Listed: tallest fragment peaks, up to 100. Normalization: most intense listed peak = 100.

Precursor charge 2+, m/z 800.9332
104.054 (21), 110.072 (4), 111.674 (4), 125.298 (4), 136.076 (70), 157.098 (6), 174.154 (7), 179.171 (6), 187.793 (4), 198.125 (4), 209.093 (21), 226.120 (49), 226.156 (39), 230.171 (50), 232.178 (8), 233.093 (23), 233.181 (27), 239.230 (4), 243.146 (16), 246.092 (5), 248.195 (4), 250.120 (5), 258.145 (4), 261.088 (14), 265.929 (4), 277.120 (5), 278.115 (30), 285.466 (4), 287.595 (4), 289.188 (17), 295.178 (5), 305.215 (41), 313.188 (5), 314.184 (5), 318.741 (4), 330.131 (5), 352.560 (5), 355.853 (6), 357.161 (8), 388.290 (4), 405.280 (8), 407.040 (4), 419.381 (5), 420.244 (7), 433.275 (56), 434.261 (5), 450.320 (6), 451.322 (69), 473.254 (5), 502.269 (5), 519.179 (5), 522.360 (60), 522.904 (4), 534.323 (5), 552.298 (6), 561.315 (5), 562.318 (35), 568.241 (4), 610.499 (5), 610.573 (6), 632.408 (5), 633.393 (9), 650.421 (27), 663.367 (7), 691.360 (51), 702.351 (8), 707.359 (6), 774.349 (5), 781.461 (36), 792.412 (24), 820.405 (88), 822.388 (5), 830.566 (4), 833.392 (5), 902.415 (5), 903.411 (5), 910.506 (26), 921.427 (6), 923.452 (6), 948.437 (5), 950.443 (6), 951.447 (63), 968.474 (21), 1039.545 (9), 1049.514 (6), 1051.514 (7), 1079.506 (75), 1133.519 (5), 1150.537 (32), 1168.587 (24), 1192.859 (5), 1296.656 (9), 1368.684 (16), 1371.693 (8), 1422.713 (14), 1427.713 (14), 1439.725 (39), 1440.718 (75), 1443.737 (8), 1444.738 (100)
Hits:
1) [TMTpro]-QEEEMQAK[TMTpro]	99%
Modifications: a TMTpro tag on the N-terminus and a TMTpro tag on K8
Chemical formula: C55[13C]14H115N13[15N]4O23S
Calculated monoisotopic mass: 1599.8424 Da
Error: +5.9 ppm
Explained intensity: 46%
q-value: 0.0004
Organism: Mus musculus
Stretches of unproven order: none
Ion assignments:
  104.054 immonium M
  305.215 cleaved tag
  405.280 a1
  433.275 b1
  451.322 y1
  519.179 EEEM internal
  522.360 y2
  534.323 a2
  562.318 b2
  632.408 y3-18
  633.393 y3-17
  650.421 y3
  663.367 a3
  691.360 b3
  781.461 y4
  792.412 precursor-17^2
  820.405 b4
  910.506 y5
  923.452 a5
  951.447 b5
  1039.545 y6
  1051.514 a6
  1079.506 b6
  1133.519 b7-17
  1150.537 b7
  1168.587 y7

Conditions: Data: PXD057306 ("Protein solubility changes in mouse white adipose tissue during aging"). Source species: Mus musculus. Conditions of this sample: run type: fraction series; material: white adipose tissue; fraction: basic pH reverse phase fraction 12. Peptides were produced with trypsin as the protease. Data were collected with HCD fragmentation on Q Exactive HF.